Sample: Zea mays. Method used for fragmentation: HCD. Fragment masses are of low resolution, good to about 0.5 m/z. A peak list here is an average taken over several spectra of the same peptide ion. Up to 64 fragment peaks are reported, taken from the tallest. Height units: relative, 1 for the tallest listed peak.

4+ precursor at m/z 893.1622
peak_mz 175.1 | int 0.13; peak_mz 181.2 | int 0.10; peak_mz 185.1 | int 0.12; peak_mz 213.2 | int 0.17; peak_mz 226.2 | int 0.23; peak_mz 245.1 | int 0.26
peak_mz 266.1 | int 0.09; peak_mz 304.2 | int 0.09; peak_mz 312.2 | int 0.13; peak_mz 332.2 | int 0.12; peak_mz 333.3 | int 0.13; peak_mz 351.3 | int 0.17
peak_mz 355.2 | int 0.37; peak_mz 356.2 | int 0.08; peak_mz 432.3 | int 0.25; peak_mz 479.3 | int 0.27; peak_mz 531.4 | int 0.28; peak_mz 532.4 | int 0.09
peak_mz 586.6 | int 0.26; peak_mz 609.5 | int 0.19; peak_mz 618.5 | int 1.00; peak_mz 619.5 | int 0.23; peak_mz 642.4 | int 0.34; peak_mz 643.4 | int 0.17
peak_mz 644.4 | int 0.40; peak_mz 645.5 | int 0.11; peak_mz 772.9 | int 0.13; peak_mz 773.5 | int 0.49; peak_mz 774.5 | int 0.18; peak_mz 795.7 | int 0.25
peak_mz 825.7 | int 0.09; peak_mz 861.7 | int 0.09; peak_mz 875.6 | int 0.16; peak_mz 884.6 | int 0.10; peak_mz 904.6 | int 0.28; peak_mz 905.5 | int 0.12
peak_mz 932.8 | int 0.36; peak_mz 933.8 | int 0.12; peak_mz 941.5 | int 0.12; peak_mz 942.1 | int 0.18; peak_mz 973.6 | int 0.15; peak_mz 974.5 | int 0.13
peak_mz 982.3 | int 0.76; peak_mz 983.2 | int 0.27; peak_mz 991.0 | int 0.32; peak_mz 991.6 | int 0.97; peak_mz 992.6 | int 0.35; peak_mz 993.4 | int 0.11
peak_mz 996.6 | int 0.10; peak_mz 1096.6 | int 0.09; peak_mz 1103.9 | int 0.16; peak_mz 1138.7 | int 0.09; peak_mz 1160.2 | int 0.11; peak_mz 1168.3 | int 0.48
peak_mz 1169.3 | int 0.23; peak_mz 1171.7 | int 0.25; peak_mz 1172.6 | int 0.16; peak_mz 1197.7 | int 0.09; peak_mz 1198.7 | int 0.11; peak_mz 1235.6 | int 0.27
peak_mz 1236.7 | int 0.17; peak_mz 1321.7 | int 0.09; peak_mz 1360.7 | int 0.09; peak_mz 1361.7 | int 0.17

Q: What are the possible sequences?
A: NVHQYPSQDSELATSHSVPQEPM[Oxidation]SMELVQER - confident, 98%

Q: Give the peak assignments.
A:
y1 175.1
y2 304.2
b3-H2O 333.3
b3 351.3
y3 432.3
b4 479.3
y4 531.4
y4 13C 532.4
y10++ 618.5
b5 642.4
y5 644.4
y5 13C 645.5
y6 773.5
y6 13C 774.5
y7 904.6
y7 13C 905.5
b17++ 941.5
b18-H2O++ 982.3
b18++ 991.0
y8 991.6
y8 13C 992.6
b20++ 1103.9
y9 1138.7
b21++ 1168.3
y10 1235.6
y10 13C 1236.7

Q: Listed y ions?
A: y1, y2, y3, y4, y5, y6, y7, y8, y9 and y10.

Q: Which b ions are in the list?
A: b3, b4, b5, b17, b18, b20 and b21.